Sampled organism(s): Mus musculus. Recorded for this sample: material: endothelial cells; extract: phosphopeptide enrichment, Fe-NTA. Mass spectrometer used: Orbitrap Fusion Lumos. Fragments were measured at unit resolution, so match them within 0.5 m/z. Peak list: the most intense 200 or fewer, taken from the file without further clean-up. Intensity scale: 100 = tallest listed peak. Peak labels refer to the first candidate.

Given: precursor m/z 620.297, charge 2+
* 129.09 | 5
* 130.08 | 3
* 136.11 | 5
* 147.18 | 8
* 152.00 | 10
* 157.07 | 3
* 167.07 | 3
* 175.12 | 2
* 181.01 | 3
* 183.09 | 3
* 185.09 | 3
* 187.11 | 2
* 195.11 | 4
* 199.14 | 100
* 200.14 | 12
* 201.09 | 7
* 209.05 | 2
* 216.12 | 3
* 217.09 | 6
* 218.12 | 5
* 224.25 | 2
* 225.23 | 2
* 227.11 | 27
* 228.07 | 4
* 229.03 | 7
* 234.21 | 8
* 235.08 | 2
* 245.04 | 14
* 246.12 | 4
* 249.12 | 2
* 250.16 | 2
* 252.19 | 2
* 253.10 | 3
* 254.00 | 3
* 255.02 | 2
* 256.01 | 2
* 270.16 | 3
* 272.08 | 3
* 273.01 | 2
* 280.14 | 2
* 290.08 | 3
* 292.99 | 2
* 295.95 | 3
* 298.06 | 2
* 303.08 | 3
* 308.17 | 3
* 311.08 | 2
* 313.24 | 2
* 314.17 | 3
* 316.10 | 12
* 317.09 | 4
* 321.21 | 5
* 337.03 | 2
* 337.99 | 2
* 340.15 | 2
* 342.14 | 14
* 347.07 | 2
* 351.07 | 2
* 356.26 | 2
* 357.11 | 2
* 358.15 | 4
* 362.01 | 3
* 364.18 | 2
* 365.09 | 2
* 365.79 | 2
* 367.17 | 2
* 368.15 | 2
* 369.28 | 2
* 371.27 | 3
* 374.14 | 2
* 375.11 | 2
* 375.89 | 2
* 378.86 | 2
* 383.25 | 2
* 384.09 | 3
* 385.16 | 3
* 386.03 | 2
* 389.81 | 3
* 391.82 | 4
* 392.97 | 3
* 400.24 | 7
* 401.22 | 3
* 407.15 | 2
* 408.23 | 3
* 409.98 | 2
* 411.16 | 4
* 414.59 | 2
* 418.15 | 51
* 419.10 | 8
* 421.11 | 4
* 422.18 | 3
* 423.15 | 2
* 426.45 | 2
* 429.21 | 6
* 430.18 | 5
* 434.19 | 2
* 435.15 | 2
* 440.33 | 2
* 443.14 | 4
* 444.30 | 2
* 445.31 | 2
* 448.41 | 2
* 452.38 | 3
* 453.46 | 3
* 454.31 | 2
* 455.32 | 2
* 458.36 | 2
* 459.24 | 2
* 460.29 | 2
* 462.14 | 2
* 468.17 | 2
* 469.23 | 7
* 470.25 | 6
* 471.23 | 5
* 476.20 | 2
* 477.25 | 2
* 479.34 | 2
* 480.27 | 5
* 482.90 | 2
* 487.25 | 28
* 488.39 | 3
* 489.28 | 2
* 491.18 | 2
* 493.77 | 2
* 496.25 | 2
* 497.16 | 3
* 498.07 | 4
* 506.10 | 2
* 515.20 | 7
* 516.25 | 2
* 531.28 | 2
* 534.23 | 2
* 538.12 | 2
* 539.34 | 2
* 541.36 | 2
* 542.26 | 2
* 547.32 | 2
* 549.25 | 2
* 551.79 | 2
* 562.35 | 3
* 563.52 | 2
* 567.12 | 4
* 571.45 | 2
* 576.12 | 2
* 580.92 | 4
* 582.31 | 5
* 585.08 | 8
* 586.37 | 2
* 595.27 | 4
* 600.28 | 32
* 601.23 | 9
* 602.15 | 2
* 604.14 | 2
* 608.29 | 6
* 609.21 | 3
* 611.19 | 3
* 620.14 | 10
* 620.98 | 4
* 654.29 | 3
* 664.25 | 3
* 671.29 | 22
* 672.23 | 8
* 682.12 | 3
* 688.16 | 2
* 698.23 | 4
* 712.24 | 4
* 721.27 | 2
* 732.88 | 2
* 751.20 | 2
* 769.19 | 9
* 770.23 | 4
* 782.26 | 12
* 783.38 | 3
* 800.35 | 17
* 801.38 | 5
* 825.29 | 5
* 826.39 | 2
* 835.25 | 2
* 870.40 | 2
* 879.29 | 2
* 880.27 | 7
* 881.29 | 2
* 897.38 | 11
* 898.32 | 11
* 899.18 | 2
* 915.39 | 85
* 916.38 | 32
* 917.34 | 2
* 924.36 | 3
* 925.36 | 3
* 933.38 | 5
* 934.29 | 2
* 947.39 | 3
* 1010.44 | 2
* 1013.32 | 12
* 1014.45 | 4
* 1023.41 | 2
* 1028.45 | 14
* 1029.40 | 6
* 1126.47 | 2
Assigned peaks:
147.18  y1
199.14  a2
217.09  y2-NH3
227.11  b2
234.21  y2
303.08  y3-H2O
314.17  a3
342.14  b3
418.15  y4
419.10  y4 13C
443.14  a4
487.25  y5-H3PO4
488.39  y5-H3PO4 13C
542.26  b5
567.12  y5-H2O
585.08  y5
600.28  y6-H3PO4
601.23  y6-H3PO4 13C
671.29  y7-H3PO4
672.23  y7-H3PO4 13C
698.23  y6
769.19  y7
770.23  y7 13C
800.35  y8-H3PO4
801.38  y8-H3PO4 13C
880.27  y8-H2O
898.32  y8
899.18  y8 13C
915.39  y9-H3PO4
916.38  y9-H3PO4 13C
1013.32  y9
1014.45  y9 13C
1028.45  y10-H3PO4
1029.40  y10-H3PO4 13C
1126.47  y10
Sequences that fit:
1. LLDEALS[Phospho]PSSK | 0.75
2. LLDEALSPS[Phospho]SK | 0.20
Too few site-determining ions to place the modification firmly.
Organism: Mus musculus
Observed mass: 1238.579 Da